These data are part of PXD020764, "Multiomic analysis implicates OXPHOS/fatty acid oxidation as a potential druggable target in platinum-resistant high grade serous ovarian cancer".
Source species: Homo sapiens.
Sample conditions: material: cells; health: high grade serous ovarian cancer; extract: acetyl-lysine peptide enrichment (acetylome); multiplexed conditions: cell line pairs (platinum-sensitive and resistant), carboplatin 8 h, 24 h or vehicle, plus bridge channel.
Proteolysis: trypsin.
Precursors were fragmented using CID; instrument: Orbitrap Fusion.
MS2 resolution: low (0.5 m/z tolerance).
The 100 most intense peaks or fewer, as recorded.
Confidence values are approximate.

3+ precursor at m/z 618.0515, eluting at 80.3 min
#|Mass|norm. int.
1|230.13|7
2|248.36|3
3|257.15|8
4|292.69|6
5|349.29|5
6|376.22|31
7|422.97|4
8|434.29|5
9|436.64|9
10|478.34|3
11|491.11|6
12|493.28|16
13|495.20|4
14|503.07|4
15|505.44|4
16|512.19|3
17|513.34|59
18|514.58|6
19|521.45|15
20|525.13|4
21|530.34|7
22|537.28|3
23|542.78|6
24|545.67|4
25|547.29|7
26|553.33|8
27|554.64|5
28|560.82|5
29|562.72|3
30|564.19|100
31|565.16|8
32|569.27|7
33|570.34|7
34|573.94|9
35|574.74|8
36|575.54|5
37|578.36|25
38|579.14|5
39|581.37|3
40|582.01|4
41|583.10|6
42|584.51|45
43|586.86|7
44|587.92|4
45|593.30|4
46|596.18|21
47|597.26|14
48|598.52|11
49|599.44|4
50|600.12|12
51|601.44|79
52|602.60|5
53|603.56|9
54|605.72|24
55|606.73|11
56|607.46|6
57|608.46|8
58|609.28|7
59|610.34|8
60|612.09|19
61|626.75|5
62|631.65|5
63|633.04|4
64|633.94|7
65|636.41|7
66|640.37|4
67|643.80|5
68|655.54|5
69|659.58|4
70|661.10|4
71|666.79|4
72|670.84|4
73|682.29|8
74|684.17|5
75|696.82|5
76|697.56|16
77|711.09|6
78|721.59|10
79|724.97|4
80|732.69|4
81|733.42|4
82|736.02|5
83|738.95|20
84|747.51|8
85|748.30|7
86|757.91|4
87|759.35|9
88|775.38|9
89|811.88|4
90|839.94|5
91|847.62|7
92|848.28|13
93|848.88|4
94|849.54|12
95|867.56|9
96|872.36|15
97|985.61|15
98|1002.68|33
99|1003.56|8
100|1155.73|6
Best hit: [TMT6plex]-QTATQLLK[Acetyl]LAHK[TMT6plex], 0.99
PTMs: a TMT 6/10/11-plex tag on the N-terminus, acetylation on K8 and a TMT 6/10/11-plex tag on K12
Calculated mass: 1851.1348 Da
Matched intensity: 27%
Backbone bonds with an ion: 8 of 11
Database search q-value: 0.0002
Protein match: Large ribosomal subunit protein eL8 (RPL7A, P62424)
Identified fragments:
mz,ion
257.15,y2++
376.22,y1
436.64,b6++
513.34,y2
530.34,b3
578.36,b8++
584.51,y3
697.56,y4 or y10++
738.95,b11++ or y11-H2O++
759.35,b5
849.54,y5-H2O
867.56,y5
872.36,b6
985.61,b7
1155.73,b8